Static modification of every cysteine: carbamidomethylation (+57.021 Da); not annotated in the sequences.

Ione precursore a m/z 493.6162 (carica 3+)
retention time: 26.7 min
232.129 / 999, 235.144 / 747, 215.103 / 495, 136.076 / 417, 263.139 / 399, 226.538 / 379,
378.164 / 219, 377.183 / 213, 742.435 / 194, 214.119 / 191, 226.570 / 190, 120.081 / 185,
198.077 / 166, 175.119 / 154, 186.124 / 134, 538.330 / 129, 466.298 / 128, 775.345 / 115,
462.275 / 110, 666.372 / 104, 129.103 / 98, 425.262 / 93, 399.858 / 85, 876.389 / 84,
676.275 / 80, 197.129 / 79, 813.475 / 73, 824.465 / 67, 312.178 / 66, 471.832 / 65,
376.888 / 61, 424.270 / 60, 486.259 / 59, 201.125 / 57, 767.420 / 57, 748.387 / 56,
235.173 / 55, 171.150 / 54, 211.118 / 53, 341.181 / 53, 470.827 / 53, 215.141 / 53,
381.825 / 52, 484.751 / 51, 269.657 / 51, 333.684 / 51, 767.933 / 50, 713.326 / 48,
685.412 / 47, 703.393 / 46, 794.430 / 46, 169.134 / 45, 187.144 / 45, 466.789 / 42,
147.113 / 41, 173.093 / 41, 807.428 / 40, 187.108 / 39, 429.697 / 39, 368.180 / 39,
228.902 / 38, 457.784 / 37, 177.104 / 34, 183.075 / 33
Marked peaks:
F immonium 120.081
y1 175.119
b2-NH3 211.118
b5++ 269.657
y2 312.178
b6++ 333.684
b4 424.270
y3 425.262
b6 666.372
y5 685.412
y6 742.435
b8 794.430
y7 813.475
Leading candidate: ARPVNQAGFLIHR - 90%
PTMs: none
Molecular formula: C66H107N23O16
Monoisotopic mass: 1477.8266 Da
Error: +0.1 ppm
Share of listed intensity explained: 15%
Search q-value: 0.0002
Neutral mass: 1477.827 Da
Residues whose order the peaks leave open: A1-V4, F9-L10

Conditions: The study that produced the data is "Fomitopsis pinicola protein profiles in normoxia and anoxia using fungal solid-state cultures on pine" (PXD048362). Sample source (organism): Fomitopsis pinicola. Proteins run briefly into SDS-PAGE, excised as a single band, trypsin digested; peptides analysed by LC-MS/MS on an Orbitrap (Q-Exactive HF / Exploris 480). Enzyme: trypsin. The mass spectrometer was Orbitrap Exploris 480.